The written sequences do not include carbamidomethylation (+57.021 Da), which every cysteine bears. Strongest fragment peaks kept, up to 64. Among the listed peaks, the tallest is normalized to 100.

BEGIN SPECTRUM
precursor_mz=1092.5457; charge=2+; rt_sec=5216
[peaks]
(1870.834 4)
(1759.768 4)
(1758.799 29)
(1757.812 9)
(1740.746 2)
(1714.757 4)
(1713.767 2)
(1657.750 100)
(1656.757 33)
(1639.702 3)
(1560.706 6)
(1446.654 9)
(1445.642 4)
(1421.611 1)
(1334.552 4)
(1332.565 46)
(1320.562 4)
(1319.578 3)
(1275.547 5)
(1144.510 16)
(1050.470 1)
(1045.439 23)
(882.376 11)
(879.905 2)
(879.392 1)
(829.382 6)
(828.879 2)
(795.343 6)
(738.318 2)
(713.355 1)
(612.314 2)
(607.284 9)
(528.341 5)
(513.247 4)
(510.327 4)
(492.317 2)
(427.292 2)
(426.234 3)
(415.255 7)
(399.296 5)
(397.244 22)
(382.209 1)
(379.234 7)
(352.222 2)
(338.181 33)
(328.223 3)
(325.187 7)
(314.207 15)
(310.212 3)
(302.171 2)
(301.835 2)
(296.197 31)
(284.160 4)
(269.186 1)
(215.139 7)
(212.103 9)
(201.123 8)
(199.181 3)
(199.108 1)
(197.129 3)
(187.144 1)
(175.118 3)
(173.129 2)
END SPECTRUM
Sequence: ISLITPNIGMVYSGMGPDYR
Confidence: confident, 99%
Mods: none | Precursor mass error: +0.6 ppm | Intensity explained: 59% | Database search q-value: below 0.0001 | Source protein: Proteasome subunit alpha type (SMACR_06755, A0A8S8ZT95) | Residues: 64-83
Fragment assignments:
173.13 a2+
175.12 y1+
187.14 internal-IT-CO
197.13 internal-IT-H2O
199.11 internal-TP
201.12 b2+
212.10 internal-PN
215.14 internal-IT
296.20 b3-H2O+
310.21 internal-LIT-H2O
314.21 b3+
325.19 internal-PNI
328.22 internal-LIT
338.18 y2+
382.21 internal-PNIG
399.30 a4+
415.26 internal-SLIT
426.23 internal-ITPN
427.29 b4+
510.33 b5-H2O+
513.25 internal-PNIGM
528.34 b5+
607.28 y5+
612.31 internal-PNIGMV
738.32 y6+
795.34 y7+
828.88 y15++
879.39 y16++
882.38 y8+
1045.44 y9+
1144.51 y10+
1275.55 y11+
1332.57 y12+
1445.64 y13+
1639.70 y15-NH3+
1656.76 y15+
1740.75 y16-NH3+
1757.81 y16+

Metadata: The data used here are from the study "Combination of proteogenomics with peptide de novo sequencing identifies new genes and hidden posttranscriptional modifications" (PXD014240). Sample from Sordaria macrospora. Experimental condition: strain: R19027 (wild type); genotype: wild type; genome: PRJNA391581; material: mycelium; time: 7 days; medium: BMM liquid medium; method: trypsin digestion, pH 8. The peptides come from proteins digested with trypsin.